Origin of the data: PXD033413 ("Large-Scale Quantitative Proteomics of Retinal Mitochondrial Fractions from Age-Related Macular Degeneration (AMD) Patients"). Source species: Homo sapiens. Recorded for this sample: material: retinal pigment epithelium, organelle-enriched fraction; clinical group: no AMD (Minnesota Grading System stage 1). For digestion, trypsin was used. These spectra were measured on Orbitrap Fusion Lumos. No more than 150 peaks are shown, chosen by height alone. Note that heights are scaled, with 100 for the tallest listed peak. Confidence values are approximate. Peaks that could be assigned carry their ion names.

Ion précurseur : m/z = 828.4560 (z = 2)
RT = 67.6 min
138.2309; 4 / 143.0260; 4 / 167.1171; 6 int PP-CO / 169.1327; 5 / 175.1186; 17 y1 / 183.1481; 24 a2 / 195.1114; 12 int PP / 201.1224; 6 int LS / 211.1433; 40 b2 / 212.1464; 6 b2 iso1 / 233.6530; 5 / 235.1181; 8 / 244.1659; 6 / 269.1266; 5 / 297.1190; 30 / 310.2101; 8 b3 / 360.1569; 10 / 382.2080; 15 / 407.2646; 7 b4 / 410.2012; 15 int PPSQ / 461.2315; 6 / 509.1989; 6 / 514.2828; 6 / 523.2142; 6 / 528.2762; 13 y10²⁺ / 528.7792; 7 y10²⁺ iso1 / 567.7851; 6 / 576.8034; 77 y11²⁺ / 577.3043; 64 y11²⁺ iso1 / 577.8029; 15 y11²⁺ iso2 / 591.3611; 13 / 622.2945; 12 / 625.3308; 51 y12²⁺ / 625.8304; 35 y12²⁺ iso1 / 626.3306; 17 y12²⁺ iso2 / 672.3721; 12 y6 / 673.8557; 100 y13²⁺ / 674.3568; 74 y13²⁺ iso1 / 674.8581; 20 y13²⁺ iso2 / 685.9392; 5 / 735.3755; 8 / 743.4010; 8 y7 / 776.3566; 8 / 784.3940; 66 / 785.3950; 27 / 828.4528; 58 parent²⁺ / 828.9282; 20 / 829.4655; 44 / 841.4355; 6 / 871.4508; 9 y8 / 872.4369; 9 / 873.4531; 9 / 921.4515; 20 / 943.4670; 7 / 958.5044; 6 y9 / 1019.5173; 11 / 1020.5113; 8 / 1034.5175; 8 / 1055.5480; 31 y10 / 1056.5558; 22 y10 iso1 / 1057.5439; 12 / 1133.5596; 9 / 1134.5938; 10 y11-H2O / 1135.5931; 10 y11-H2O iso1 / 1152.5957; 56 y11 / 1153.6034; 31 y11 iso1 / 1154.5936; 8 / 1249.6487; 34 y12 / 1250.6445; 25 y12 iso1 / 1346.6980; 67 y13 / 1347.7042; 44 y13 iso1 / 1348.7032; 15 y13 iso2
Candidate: PLVPPPPSQAPLSAER
Estimated probability: 0.99
Formula: C75H122N20O22
Monoisotopic mass: 1654.9043 Da
Intensity explained: 71%
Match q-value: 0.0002
Source protein: Striatin-interacting protein 2 (STRIP2, Q9ULQ0)
Species: Homo sapiens
Measured neutral mass: 1654.897 Da
Residues whose order the peaks leave open: P1-L2, P11-E15